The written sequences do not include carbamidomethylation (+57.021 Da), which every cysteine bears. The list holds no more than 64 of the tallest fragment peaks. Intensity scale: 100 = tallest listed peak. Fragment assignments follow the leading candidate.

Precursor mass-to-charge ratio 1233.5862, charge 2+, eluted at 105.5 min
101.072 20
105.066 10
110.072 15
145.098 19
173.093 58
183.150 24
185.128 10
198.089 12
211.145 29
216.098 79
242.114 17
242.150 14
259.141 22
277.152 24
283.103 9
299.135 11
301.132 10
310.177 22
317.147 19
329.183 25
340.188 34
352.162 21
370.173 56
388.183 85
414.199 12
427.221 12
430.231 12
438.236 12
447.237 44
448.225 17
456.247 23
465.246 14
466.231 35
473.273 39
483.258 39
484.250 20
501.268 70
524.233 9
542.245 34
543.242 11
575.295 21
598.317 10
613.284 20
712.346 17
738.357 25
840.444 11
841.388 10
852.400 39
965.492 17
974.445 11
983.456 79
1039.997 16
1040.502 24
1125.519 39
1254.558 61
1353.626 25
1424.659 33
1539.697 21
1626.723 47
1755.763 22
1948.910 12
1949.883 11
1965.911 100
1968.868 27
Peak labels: 310.177 [y(2) +YK], 447.237 [y(3) +H], 575.295 [y(4) +Q], 738.357 [y(5) +Y], 852.400 [y(6) +N], 965.492 [y(7) +L], 1125.519 [y(8) +C], 1254.558 [y(9) +E], 1353.626 [y(10) +V], 1424.659 [y(11) +A], 1539.697 [y(12) +D], 1626.723 [y(13) +S], 1755.763 [y(14) +E], 1965.911 [y(16) +PL], 983.456 [y(16)(2+)], 1039.997 [y(17)(2+) +L], 173.093 [b(2) +AT], 388.183 [b(4) +SQ], 501.268 [b(5) +L], 598.317 [b(6) +P], 840.444 [b(8) +LE], 974.445 [y(16)-18(2+)], 242.114 [b(3)-18], 370.173 [b(4)-18], 483.258 [b(5)-18], 145.098 [a(2)], 473.273 [a(5)], 183.150 [int LP-28], 198.089 [int SQ-18], 211.145 [int LP], 216.098 [int SQ], 242.150 [int QL], 299.135 [int TSQ-18], 301.132 [int HY], 317.147 [int TSQ], 329.183 [int SQL], 340.188 [int PLE], 427.221 [int PLES], 430.231 [int TSQL], 542.245 [int PLESD], 613.284 [int PLESDA], 101.072 [Imm-Q], 110.072 [Imm-H], 1040.502 [y(17)(2+) M+1]
Call: ATSQLPLESDAVECLNYQHYK [0.99]
Mods: only the fixed ones; Elemental formula: C107H164N28O37S; Theoretical neutral mass: 2465.1533 Da; Precursor mass error: +1.8 ppm; Intensity explained: 81%; Backbone bonds with an ion: 17 of 20; Source protein: Heterogeneous nuclear ribonucleoprotein K (HNRNPK, P61978); Position in protein: 119-139; Species: Homo sapiens; Observed mass: 2465.158 Da; Stretches of unproven order: A1-T2, S3-Q4, Y20-K21

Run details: Sample from Homo sapiens. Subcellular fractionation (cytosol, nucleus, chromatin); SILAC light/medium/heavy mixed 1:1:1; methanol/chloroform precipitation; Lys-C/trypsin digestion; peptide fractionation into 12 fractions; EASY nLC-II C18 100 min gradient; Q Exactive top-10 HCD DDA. Which fragmentation method? HCD.